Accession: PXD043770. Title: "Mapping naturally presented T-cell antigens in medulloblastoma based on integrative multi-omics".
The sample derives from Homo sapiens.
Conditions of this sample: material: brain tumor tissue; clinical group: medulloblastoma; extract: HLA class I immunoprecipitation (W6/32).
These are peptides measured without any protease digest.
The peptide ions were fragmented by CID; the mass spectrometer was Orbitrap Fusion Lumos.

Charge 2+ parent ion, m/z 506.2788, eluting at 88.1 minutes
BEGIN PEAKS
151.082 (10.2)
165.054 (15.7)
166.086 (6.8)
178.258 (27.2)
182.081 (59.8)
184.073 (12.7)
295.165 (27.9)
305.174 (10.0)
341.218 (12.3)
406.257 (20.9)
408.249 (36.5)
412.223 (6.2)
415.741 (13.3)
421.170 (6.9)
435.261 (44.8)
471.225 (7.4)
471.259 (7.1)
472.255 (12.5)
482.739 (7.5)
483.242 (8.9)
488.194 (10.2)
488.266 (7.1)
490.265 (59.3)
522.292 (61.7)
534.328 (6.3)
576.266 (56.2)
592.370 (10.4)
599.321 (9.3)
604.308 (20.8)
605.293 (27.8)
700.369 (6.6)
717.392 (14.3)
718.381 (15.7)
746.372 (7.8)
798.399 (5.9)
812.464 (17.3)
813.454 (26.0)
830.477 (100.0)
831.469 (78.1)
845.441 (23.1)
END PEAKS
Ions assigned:
mz,ion
182.081,y1+ +Y
295.165,y2+ +L
408.249,y3+ +L
522.292,y4+ +N
490.265,b5+
604.308,b6+ +N
717.392,b7+ +L
830.477,b8+ +L
472.255,b5-H2O+
700.369,b7-NH3+
812.464,b8-H2O+
813.454,b8-NH3+
341.218,internal INL
Peptide: AASFINLLY (0.99)
Mods: none
Molecular formula: C49H74N10O13
Error: -0.6 ppm
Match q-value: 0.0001
Protein match: Cytosolic purine 5'-nucleotidase (NT5C2, P49902)
Organism: Homo sapiens
Residues whose order the peaks leave open: A1-I5
Likely interfering peptide: SFGELALIY [z=2] - b4+ 421.170, y5+ 592.370, b6+ 605.293, b7+ 718.381